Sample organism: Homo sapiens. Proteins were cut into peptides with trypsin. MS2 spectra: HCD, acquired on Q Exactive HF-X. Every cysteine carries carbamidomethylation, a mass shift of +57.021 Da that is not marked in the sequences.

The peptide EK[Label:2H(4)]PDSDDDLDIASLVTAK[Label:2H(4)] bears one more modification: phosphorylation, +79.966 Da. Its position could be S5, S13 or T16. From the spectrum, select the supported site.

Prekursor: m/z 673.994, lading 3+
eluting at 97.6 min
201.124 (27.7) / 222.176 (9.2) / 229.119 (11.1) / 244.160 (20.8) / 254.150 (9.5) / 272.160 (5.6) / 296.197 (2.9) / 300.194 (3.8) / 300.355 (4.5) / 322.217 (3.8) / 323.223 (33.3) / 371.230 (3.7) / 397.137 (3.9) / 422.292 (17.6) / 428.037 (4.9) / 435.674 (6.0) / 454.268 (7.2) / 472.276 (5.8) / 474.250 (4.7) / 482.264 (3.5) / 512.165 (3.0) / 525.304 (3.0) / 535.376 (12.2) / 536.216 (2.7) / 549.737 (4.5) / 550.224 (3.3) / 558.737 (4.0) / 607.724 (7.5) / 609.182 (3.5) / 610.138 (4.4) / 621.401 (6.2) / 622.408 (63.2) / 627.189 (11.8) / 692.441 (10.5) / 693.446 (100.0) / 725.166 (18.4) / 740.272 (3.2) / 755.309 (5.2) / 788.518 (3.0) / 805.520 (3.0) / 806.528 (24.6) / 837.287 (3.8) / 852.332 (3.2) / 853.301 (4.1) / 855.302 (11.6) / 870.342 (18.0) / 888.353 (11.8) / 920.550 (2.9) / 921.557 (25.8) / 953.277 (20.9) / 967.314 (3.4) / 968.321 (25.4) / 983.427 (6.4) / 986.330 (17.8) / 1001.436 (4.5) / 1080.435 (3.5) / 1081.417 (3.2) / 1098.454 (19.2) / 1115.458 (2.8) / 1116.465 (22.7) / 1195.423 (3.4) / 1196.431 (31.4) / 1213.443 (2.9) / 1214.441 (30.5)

The modified site is S5, giving EK[Label:2H(4)]PDS[Phospho]DDDLDIASLVTAK[Label:2H(4)]. S5, not S13, is consistent with y6 at 622.408, y7 at 693.446 and b10 at 1214.441. With the modification on S5 there is a fit to y3 at 323.223, y6 at 622.408 and y7 at 693.446; with it on T16 there is not.

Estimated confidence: firm, 99%
Ions assigned: y7 (693.45), y6 (622.41), y3 (323.22), b10-H2O (1196.43), b10 (1214.44), int. SL (201.12), y9 (921.56), b8-H2O (968.32), y8 (806.53), b10-H3PO4 (1116.47), b2-H2O (244.16), int. PDS[Phospho]DDD (725.17), b8 (986.33), y4 (422.29), y5 (535.38), b8-H3PO4 (888.35), b4-NH3(2+) (229.12), int. IAS-H2O (254.15), y2 (222.18), b10(2+) (607.72), int. IAS (272.16), b4 (474.25), b9-H3PO4 (1001.44), int. PDS[Phospho]DD (610.14), b7-H2O (853.30), b10-H3PO4(2+) (558.74), int. SLV (300.19), int. ASLV (371.23), y8-H2O (788.52)